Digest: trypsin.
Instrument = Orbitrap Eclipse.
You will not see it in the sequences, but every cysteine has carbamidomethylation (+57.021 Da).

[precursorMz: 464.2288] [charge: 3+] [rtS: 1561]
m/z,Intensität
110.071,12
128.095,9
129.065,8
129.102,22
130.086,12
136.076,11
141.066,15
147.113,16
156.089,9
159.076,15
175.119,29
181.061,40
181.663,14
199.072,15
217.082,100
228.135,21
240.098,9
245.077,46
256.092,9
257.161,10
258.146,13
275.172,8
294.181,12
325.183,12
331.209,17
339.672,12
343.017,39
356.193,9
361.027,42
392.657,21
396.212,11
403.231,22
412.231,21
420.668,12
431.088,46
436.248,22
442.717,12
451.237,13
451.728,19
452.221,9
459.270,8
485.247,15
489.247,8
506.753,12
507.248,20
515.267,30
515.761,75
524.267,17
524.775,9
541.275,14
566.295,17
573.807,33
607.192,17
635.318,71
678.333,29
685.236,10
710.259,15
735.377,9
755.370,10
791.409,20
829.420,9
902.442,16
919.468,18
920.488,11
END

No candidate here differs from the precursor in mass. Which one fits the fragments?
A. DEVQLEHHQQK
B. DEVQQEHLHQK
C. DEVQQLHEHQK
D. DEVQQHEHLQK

C, peptide DEVQQLHEHQK.

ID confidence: confident, 99%
Peak labels:
* 147.11 = y1 +K
* 275.17 = y2 +Q
* 412.23 = y3 +H
* 541.28 = y4 +E
* 678.33 = y5 +H
* 339.67 = y5²⁺
* 791.41 = y6 +L
* 396.21 = y6²⁺
* 919.47 = y7 +Q
* 524.27 = y8²⁺ +Q
* 573.81 = y9²⁺ +V
* 245.08 = b2 +DE
* 129.10 = y1-H2O
* 130.09 = y1-NH3
* 257.16 = y2-H2O
* 258.15 = y2-NH3
* 902.44 = y7-NH3
* 451.24 = y7-H2O²⁺
* 451.73 = y7-NH3²⁺
* 515.27 = y8-H2O²⁺
* 515.76 = y8-NH3²⁺
* 217.08 = a2
* 228.14 = int. VQ
* 356.19 = int. VQQ
* 110.07 = Imm-H